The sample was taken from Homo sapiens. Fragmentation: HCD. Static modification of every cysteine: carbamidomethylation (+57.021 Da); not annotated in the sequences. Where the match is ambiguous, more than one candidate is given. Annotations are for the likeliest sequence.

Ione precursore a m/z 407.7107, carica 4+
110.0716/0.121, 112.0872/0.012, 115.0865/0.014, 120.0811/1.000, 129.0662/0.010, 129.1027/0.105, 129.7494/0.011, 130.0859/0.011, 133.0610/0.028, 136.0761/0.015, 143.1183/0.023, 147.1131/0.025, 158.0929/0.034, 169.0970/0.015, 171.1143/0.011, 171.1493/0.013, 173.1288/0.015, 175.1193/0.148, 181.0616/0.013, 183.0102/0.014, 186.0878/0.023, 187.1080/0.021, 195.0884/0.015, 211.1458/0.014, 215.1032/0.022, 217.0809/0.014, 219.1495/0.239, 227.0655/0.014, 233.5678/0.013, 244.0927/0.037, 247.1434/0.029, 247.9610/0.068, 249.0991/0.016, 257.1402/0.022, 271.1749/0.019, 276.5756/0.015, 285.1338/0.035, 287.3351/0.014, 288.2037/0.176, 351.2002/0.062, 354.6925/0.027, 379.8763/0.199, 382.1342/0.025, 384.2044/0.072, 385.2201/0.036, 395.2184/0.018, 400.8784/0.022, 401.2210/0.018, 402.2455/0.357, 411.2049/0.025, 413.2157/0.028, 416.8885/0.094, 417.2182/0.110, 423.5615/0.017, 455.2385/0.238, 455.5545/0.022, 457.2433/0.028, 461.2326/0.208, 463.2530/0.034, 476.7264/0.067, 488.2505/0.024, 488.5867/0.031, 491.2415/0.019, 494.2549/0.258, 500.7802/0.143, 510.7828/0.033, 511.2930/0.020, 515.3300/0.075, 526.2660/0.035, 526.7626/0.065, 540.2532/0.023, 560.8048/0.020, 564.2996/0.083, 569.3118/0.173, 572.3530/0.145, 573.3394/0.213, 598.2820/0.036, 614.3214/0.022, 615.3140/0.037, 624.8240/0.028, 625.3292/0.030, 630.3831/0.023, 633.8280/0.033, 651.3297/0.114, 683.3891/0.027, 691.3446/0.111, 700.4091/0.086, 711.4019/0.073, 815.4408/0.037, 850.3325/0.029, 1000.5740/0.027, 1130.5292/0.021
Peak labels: 110.0716 -> immonium H, 112.0872 -> immonium R-NH3, 120.0811 -> immonium F, 143.1183 -> GI-CO internal, 158.0929 -> y1-NH3, 171.1143 -> GI internal, 175.1193 -> y1, 186.0878 -> QG internal, 187.1080 -> VD-CO internal, 195.0884 -> HG internal, 215.1032 -> VD internal, 219.1495 -> a2, 244.0927 -> DQ internal, 247.1434 -> b2, 271.1749 -> y2-NH3, 288.2037 -> y2, 379.8763 -> y10³⁺, 382.1342 -> DEH internal, 385.2201 -> y3-NH3, 402.2455 -> y3, 413.2157 -> QGIN internal, 461.2326 -> y12³⁺, 494.2549 -> y13³⁺, 500.7802 -> y9²⁺, 515.3300 -> y4, 569.3118 -> y10²⁺, 572.3530 -> y5, 624.8240 -> y11-H2O²⁺, 625.3292 -> y11-H2O²⁺ isotope, 633.8280 -> y11²⁺, 683.3891 -> y6-NH3, 691.3446 -> y12²⁺, 700.4091 -> y6, 815.4408 -> y7
First choice: FVDEHGKDQGINIR (confidence 99%)
Monoisotopic mass: 1626.8114 Da | Explained intensity: 63% | From protein: Clathrin interactor 1 (CLINT1, Q14677) | Residues: 116-129 | Species: Homo sapiens | Residues whose order the peaks leave open: G6-K7